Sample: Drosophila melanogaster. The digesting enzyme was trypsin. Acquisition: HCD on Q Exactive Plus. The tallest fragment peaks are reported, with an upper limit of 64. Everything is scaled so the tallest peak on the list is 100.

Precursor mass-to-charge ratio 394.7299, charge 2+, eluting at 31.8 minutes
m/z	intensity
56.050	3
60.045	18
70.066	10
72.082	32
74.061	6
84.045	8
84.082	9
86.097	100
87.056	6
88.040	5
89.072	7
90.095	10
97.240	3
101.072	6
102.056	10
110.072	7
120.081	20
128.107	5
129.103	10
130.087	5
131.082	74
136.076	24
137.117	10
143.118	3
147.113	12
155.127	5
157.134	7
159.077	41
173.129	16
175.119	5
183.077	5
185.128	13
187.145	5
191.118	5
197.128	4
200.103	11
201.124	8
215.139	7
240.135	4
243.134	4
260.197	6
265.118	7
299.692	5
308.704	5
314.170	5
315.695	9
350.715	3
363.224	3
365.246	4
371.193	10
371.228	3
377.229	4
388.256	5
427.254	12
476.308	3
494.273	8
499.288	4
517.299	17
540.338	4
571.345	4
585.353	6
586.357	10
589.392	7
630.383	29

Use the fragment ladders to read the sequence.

Precursor neutral mass is 787.445 Da (m/z 394.7299, charge state 2+).

y series, C-terminal residue first, counted from water plus a proton (19.018):
y1 147.113: +128.095 = K
y2 260.197: +113.084 = L/I
y3 388.256: +128.059 = Q
y4 517.299: +129.043 = E
y5 630.383: +113.084 = L/I
Interval from the last y ion to the full peptide (MH+): 158.07 = a gap that fits A + S, or G + T (order open)

What the steps support is {158.07}LEQLK; they leave the rest open. Mass does not tell L from I, so L stands for either.

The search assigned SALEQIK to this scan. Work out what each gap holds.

158.07 = SA (calculated 158.069)
Whole peptide: calculated 787.444 Da, measured 787.445.

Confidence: 0.99
Ions assigned: 147.11 is y1 +K | 260.20 is y2 +I | 388.26 is y3 +Q | 517.30 is y4 +E | 630.38 is y5 +L | 315.70 is y5++ | 159.08 is b2 +SA | 129.10 is y1-H2O | 130.09 is y1-NH3 | 371.23 is y3-NH3 | 499.29 is y4-H2O | 60.05 is a1 | 131.08 is a2 | 157.13 is AL-CO internal | 185.13 is AL internal | 215.14 is LE-CO internal | 243.13 is LE internal | 314.17 is ALE internal | 371.19 is LEQ internal | 84.05 is immonium E-H2O | 84.08 is immonium K-NH3 | 86.10 is immonium L/I | 101.07 is immonium Q | 102.06 is immonium E